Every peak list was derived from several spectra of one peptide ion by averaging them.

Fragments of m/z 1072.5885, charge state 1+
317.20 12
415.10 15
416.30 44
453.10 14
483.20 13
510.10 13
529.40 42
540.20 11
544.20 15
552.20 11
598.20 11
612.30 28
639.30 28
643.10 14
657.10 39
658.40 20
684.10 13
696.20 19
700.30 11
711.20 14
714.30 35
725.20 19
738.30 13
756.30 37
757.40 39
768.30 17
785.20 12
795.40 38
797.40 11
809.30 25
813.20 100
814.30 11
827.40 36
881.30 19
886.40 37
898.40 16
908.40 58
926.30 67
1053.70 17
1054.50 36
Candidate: GEEVEIVGIK
Confidence: firm
PTMs: none; Calculated mass: 1071.5812 Da; Backbone bonds with an ion: 8 of 9; Residues whose order the peaks leave open: G1-E2
Identified fragments:
317.20 12 y3
415.10 15 b4
416.30 44 y4
453.10 14 ?
483.20 13 ?
510.10 13 ?
529.40 42 y5
540.20 11 ?
544.20 15 b5
552.20 11 ?
598.20 11 ?
612.30 28 ?
639.30 28 b6-H2O
643.10 14 ?
657.10 39 b6
658.40 20 y6
684.10 13 ?
696.20 19 ?
700.30 11 ?
711.20 14 ?
714.30 35 ?
725.20 19 ?
738.30 13 b7-H2O
756.30 37 b7
757.40 39 y7
768.30 17 ?
785.20 12 a8
795.40 38 b8-H2O
797.40 11 ?
809.30 25 ?
813.20 100 b8
814.30 11 b8 isotope
827.40 36 ?
881.30 19 ?
886.40 37 y8
898.40 16 a9
908.40 58 b9-H2O
926.30 67 b9
1053.70 17 ?
1054.50 36 precursor-H2O

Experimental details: The sample material stems from Escherichia coli. For these spectra the fragmentation method was CID. Expect fragment mass errors of up to 0.5 m/z.